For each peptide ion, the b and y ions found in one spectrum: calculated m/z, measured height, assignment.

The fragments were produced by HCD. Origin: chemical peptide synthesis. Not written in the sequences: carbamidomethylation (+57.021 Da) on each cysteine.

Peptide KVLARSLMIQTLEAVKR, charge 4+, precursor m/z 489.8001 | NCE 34
• 175.119 — 76 (y1)
• 228.171 — 5 (b2)
• 237.163 — 13 (y4^2+)
• 301.685 — 6 (y5^2+)
• 303.214 — 13 (y2)
• 353.217 — 18 (y9^3+)
• 358.227 — 7 (y6^2+)
• 402.282 — 18 (y3)
• 408.751 — 6 (y7^2+)
• 412.292 — 3 (b4)
• 414.585 — 2 (b11^3+)
• 450.278 — 22 (b8^2+)
• 472.780 — 4 (y8^2+)
• 473.319 — 53 (y4)
• 506.820 — 35 (b9^2+)
• 570.850 — 22 (b10^2+)
• 577.010 — 6 (y15^3+)
• 602.362 — 100 (y5)
• 610.033 — 25 (y16^3+)
• 621.374 — 17 (b11^2+)
• 651.384 — 3 (y11^2+)
• 715.446 — 26 (y6)
• 808.469 — 5 (y14^2+)
• 816.494 — 22 (y7)
• 899.549 — 7 (b8)
• 944.552 — 5 (y8)

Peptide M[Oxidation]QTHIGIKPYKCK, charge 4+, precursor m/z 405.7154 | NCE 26
• 147.113 — 9 (y1)
• 257.608 — 6 (b4^2+)
• 276.101 — 5 (b2)
• 307.143 — 7 (y2)
• 348.181 — 34 (y5^2+)
• 369.551 — 26 (y9^3+)
• 399.202 — 7 (b7^2+)
• 412.228 — 9 (y6^2+)
• 415.238 — 12 (y10^3+)
• 435.238 — 7 (y3)
• 448.920 — 68 (y11^3+)
• 491.606 — 12 (y12^3+)
• 497.281 — 100 (y8^2+)
• 514.208 — 16 (b4)
• 553.823 — 29 (y9^2+)
• 598.302 — 8 (y4)
• 622.353 — 3 (y10^2+)
• 695.354 — 31 (y5)
• 823.449 — 2 (y6)

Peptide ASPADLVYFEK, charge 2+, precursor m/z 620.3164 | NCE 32
• 147.113 — 10 (y1)
• 159.076 — 10 (b2)
• 256.129 — 3 (b3)
• 276.155 — 7 (y2)
• 327.166 — 1 (b4)
• 423.224 — 13 (y3)
• 442.193 — 1 (b5)
• 541.282 — 100 (y9^2+)
• 555.277 — 1 (b6)
• 584.798 — 3 (y10^2+)
• 586.287 — 26 (y4)
• 685.356 — 18 (y5)
• 798.440 — 15 (y6)
• 913.467 — 44 (y7)
• 984.504 — 37 (y8)
• 1081.556 — 19 (y9)
• 1168.589 — 1 (y10)

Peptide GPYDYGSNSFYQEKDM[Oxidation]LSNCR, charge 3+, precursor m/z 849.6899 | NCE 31
• 155.081 — 100 (b2)
• 175.119 — 10 (y1)
• 318.145 — 23 (b3)
• 335.150 — 10 (y2)
• 433.172 — 46 (b4)
• 449.193 — 16 (y3)
• 520.237 — 5 (y8^2+)
• 536.225 — 43 (y4)
• 596.235 — 9 (b5)
• 648.787 — 4 (y10^2+)
• 649.309 — 25 (y5)
• 730.319 — 13 (y11^2+)
• 740.289 — 2 (b7)
• 796.344 — 20 (y6)
• 803.853 — 9 (y12^2+)
• 847.369 — 50 (y13^2+)
• 854.332 — 2 (b8)
• 904.391 — 8 (y14^2+)
• 911.371 — 27 (y7)
• 947.907 — 11 (y15^2+)
• 976.417 — 48 (y16^2+)
• 1039.466 — 19 (y8)
• 1049.939 — 5 (b18^2+)
• 1057.949 — 27 (y17^2+)
• 1106.960 — 6 (b19^2+)
• 1115.462 — 22 (y18^2+)
• 1168.509 — 18 (y9)
• 1196.994 — 9 (y19^2+)
• 1296.567 — 13 (y10)
• 1459.630 — 13 (y11)
• 1693.731 — 3 (y13)

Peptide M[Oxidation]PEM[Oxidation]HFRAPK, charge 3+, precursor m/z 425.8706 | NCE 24
• 147.113 — 2 (y1)
• 236.156 — 1 (y4^2+)
• 244.166 — 3 (y2)
• 245.095 — 3 (b2)
• 309.690 — 5 (y5^2+)
• 315.203 — 2 (y3)
• 329.620 — 1 (b5^2+)
• 374.138 — 2 (b3)
• 378.219 — 4 (y6^2+)
• 451.737 — 16 (y7^2+)
• 471.304 — 3 (y4)
• 481.205 — 1 (b7^2+)
• 516.258 — 20 (y8^2+)
• 521.173 — 1 (b4)
• 564.785 — 100 (y9^2+)
• 618.372 — 5 (y5)
• 658.232 — 1 (b5)
• 755.431 — 2 (y6)
• 902.466 — 1 (y7)

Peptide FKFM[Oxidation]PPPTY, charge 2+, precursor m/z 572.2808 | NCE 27
• 182.081 — 52 (y1)
• 276.171 — 21 (b2)
• 283.129 — 9 (y2)
• 285.641 — 1 (b4^2+)
• 334.167 — 8 (b5^2+)
• 380.182 — 24 (y3)
• 382.694 — 40 (b6^2+)
• 423.239 — 5 (b3)
• 431.220 — 15 (b7^2+)
• 477.234 — 31 (y4)
• 481.744 — 16 (b8^2+)
• 570.274 — 52 (b4)
• 574.287 — 100 (y5)
• 667.327 — 20 (b5)
• 721.323 — 2 (y6)
• 764.380 — 19 (b6)
• 861.433 — 2 (b7)
• 868.391 — 1 (y7)
• 962.480 — 43 (b8)
• 996.486 — 5 (y8)

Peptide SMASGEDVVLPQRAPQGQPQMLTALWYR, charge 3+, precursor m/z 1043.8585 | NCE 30
• 175.119 — 7 (y1)
• 219.080 — 15 (b2)
• 290.117 — 8 (b3)
• 338.182 — 3 (y2)
• 377.149 — 3 (b4)
• 563.213 — 3 (b6)
• 639.837 — 8 (y10^2+)
• 678.240 — 6 (b7)
• 777.308 — 7 (b8)
• 809.430 — 5 (y6)
• 844.932 — 6 (y14^2+)
• 876.377 — 5 (b9)
• 922.515 — 6 (y7)
• 958.502 — 5 (y16^2+)
• 1022.531 — 11 (y17^2+)
• 1053.555 — 5 (y8)
• 1071.057 — 100 (y18^2+)
• 1127.599 — 46 (y19^2+)
• 1177.134 — 35 (y20^2+)
• 1226.668 — 12 (y21^2+)
• 1278.666 — 23 (y10)
• 1284.181 — 14 (y22^2+)
• 1348.703 — 5 (y23^2+)
• 1377.213 — 10 (y24^2+)
• 1420.729 — 8 (y25^2+)
• 1441.710 — 3 (b14)
• 1456.248 — 7 (y26^2+)

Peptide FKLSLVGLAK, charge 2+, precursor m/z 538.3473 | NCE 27
• 147.113 — 7 (y1)
• 218.150 — 9 (y2)
• 244.166 — 1 (y5^2+)
• 276.171 — 44 (b2)
• 331.234 — 2 (y3)
• 373.234 — 1 (b7^2+)
• 388.255 — 11 (y4)
• 389.255 — 16 (b3)
• 464.813 — 25 (y9^2+)
• 476.287 — 2 (b4)
• 487.324 — 9 (y5)
• 589.371 — 3 (b5)
• 600.408 — 7 (y6)
• 687.440 — 41 (y7)
• 688.439 — 16 (b6)
• 745.461 — 2 (b7)
• 800.524 — 100 (y8)
• 858.545 — 5 (b8)
• 928.619 — 1 (y9)
• 929.582 — 5 (b9)

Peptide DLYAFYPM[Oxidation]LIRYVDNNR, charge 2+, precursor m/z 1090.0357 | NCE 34
• 175.119 — 20 (y1)
• 229.118 — 12 (b2)
• 289.162 — 4 (y2)
• 392.182 — 25 (b3)
• 403.205 — 100 (y3)
• 463.219 — 30 (b4)
• 518.232 — 4 (y4)
• 581.820 — 5 (y9^2+)
• 610.287 — 10 (b5)
• 780.363 — 6 (y6)
• 1049.549 — 14 (y8)
• 1309.668 — 3 (y10)

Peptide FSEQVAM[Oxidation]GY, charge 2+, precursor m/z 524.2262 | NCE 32
• 182.081 — 100 (y1)
• 235.108 — 23 (b2)
• 239.103 — 81 (y2)
• 364.150 — 8 (b3)
• 386.138 — 34 (y3)
• 457.175 — 19 (y4)
• 492.209 — 33 (b4)
• 556.244 — 7 (y5)
• 591.277 — 26 (b5)
• 662.314 — 31 (b6)
• 684.302 — 5 (y6)

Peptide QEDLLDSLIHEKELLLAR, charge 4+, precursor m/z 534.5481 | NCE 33
• 175.119 — 73 (y1)
• 236.666 — 3 (y4^2+)
• 246.156 — 25 (y2)
• 258.108 — 4 (b2)
• 359.240 — 71 (y3)
• 373.135 — 9 (b3)
• 472.324 — 56 (y4)
• 474.621 — 6 (y12^3+)
• 486.219 — 5 (b4)
• 486.298 — 9 (y8^2+)
• 512.963 — 14 (y13^3+)
• 550.658 — 9 (y14^3+)
• 554.827 — 94 (y9^2+)
• 585.408 — 28 (y5)
• 611.369 — 51 (y10^2+)
• 667.911 — 23 (y11^2+)
• 711.427 — 62 (y12^2+)
• 714.451 — 24 (y6)
• 768.941 — 100 (y13^2+)
• 825.483 — 37 (y14^2+)
• 842.546 — 33 (y7)
• 971.588 — 33 (y8)
• 1108.647 — 18 (y9)